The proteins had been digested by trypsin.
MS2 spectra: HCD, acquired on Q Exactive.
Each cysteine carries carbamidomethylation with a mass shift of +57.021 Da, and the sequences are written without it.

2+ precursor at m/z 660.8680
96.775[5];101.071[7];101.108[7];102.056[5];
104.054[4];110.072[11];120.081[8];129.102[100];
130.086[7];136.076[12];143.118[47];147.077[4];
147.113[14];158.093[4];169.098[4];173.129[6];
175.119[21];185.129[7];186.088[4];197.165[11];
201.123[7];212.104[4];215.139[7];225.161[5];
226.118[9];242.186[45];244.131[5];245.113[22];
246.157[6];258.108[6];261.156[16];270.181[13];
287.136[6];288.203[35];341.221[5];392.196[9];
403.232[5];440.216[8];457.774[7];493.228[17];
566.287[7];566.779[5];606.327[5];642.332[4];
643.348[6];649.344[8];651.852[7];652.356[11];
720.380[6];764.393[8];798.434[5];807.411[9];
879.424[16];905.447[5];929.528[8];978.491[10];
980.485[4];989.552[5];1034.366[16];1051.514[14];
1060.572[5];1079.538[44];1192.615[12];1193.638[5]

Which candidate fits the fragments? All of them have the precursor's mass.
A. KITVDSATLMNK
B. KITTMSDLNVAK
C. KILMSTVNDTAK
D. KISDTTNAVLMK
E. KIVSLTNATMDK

A fits best.

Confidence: 0.99
Fragment ions:
m/z 101.108: a1
m/z 104.054: immonium M
m/z 129.102: y1-H2O
m/z 130.086: y1-NH3
m/z 147.113: y1
m/z 225.161: b2-NH3
m/z 242.186: b2
m/z 244.131: y2-NH3
m/z 261.156: y2
m/z 392.196: y3
m/z 440.216: y8²⁺
m/z 606.327: y5
m/z 651.852: prec-H2O²⁺
m/z 652.356: prec-NH3²⁺
m/z 764.393: y7
m/z 798.434: b8-H2O
m/z 879.424: y8
m/z 929.528: b9
m/z 978.491: y9
m/z 1060.572: b10
m/z 1079.538: y10
m/z 1192.615: y11